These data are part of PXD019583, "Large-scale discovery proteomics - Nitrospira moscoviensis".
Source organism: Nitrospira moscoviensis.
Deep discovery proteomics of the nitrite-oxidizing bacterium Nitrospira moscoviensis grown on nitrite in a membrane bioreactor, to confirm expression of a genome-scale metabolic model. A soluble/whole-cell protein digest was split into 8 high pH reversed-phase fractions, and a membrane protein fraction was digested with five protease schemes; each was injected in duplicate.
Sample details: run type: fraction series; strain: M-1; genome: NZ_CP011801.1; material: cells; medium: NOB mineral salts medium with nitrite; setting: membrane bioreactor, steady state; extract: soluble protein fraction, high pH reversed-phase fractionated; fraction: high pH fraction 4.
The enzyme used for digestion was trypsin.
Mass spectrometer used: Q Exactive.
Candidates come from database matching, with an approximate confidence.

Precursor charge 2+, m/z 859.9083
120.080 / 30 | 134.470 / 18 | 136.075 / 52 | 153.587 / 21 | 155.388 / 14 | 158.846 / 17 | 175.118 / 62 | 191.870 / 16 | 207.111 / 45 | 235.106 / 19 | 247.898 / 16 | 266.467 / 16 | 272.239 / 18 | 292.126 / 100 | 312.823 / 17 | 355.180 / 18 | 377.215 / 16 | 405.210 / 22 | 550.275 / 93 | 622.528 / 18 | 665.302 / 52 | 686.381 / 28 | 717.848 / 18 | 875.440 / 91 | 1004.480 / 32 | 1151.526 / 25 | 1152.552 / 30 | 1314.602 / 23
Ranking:
1. AYGLYFEPLN[Deamidated]C[Carbamidomethyl]SKR, 0.99
Chemical formula: C78H115N19O23S; Backbone bonds with an ion: 8 of 13; Protein match: Peroxiredoxin (bcp2, A0A0K2GIB3); Location: 107-120; Precursor neutral mass: 1717.802 Da; Order taken from the database: A1-Y2, Y5-F6, P8-L9, C11-K13
Fragment ions:
120.08  F immonium
136.08  Y immonium
175.12  y1
207.11  a2
235.11  b2
292.13  b3
377.22  a4
405.21  b4
550.28  y4
665.30  y5
875.44  y7
1004.48  y8
1151.53  b10-H2O
1314.60  y10